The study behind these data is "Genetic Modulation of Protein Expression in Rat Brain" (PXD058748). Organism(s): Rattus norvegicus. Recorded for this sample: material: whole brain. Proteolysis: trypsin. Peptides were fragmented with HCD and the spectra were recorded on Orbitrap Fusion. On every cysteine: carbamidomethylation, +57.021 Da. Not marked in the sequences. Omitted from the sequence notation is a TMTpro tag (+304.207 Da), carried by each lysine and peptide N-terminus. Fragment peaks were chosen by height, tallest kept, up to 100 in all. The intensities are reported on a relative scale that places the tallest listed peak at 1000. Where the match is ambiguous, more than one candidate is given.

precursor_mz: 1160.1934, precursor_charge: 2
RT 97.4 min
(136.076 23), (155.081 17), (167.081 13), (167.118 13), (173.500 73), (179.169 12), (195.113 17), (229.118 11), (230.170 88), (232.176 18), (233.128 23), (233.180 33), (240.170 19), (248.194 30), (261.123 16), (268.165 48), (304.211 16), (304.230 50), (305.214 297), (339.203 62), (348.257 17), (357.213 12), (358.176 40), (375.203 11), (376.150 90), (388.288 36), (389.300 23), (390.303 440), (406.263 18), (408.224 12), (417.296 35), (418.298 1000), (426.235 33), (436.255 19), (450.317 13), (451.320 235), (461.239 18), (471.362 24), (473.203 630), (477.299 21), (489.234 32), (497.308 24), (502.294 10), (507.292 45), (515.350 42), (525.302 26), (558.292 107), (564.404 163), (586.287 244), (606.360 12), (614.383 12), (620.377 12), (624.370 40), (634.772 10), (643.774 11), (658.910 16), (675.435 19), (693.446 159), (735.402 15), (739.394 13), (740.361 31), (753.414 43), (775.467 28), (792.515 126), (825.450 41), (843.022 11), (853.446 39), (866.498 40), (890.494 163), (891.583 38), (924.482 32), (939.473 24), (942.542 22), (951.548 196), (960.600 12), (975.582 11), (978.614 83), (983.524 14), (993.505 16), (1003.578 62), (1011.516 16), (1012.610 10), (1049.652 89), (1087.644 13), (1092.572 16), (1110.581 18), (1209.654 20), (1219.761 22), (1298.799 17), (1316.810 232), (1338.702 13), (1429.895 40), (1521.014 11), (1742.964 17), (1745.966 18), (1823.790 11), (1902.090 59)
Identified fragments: 451.320 is y1 +K; 564.404 is y2 +L; 693.446 is y3 +E; 792.515 is y4 +V; 891.583 is y5 +V; 978.614 is y6 +S; 1049.652 is y7 +A; 1219.761 is y9 +GI; 1316.810 is y10 +P; 658.910 is y10^2+; 1429.895 is y11 +I; 1902.090 is y15; 951.548 is y15^2+; 418.298 is b1 +L; 515.350 is b2 +P; 775.467 is b4 +PY; 890.494 is b5 +D; 1003.578 is b6 +I; 675.435 is y3-H2O; 960.600 is y6-H2O; 1298.799 is y10-H2O; 942.542 is y15-H2O^2+; 390.303 is a1; 975.582 is a6; 155.081 is internal PG; 167.118 is internal PP-CO; 195.113 is internal PP; 229.118 is internal DI; 233.128 is internal PY-CO; 261.123 is internal PY; 268.165 is internal IPG; 339.203 is internal PGIA; 357.213 is internal ASVV; 358.176 is internal PPY; 376.150 is internal PYD; 426.235 is internal PGIAS; 473.203 is internal PPYD; 489.234 is internal PYDI; 525.302 is internal PGIASV; 586.287 is internal PPYDI; 136.076 is imm Y; 305.214 is cleaved tag
Possible peptides:
* LPPYDIPGIASVVELK (confidence 99%)
Modified residues: only the fixed ones
Chemical formula: C97[13C]14H181N19[15N]4O29
Monoisotopic mass: 2318.3747 Da
Error: -1.0 ppm
Bond coverage: 13 of 15
From protein: Nucleoporin 160 (Nup160, D3ZBL6)
Precursor neutral mass: 2318.372 Da